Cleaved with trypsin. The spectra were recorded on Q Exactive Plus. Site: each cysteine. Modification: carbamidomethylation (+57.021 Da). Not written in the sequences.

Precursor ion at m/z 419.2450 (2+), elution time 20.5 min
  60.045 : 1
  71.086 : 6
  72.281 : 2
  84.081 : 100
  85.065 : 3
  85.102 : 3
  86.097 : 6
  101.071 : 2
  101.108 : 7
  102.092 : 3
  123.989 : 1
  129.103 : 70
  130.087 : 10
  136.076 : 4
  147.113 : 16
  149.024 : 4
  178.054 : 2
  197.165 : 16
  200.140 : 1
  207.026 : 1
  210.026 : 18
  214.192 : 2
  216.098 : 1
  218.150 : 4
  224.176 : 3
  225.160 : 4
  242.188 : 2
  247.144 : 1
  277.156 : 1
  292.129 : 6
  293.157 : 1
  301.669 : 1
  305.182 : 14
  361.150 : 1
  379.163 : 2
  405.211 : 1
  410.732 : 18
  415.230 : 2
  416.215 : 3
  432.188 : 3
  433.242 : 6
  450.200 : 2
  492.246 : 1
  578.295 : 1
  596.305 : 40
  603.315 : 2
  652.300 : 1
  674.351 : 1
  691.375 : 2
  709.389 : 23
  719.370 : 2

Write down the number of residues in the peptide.
7 residues in total.

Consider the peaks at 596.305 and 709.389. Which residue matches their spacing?
A residue mass of 113.084, that of leucine or isoleucine (L/I), matches the observed gap of 113.084.

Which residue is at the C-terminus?
Residue: lysine (K).

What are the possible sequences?
KIYQSAK
Reliability: confident

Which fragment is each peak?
{"84.081": "imm(K-NH3)", "129.103": "y1-H2O", "596.305": "y5", "709.389": "y6", "410.732": "p-NH3(2+)", "147.113": "y1", "305.182": "y3", "130.087": "y1-NH3", "101.108": "a1", "86.097": "imm(L/I)", "433.242": "y4", "225.160": "b2-NH3", "218.150": "y2", "136.076": "imm(Y)", "224.176": "b2-H2O", "416.215": "y4-NH3", "242.188": "b2", "214.192": "a2", "415.230": "y4-H2O", "379.163": "internal YQS", "450.200": "internal YQSA", "691.375": "b6", "101.071": "imm(Q)", "603.315": "b5-NH3", "492.246": "internal IYQS", "200.140": "y2-H2O", "578.295": "y5-H2O", "301.669": "b5-H2O(2+)", "60.045": "imm(S)", "405.211": "internal IYQ", "674.351": "b6-NH3", "361.150": "internal YQS-H2O"}

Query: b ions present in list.
b2 and b6.

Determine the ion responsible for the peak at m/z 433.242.
Peak at m/z 433.242, assigned y4: the last 4 residues (QSAK), charge 1+.

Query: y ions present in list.
y1, y2, y3, y4, y5 and y6.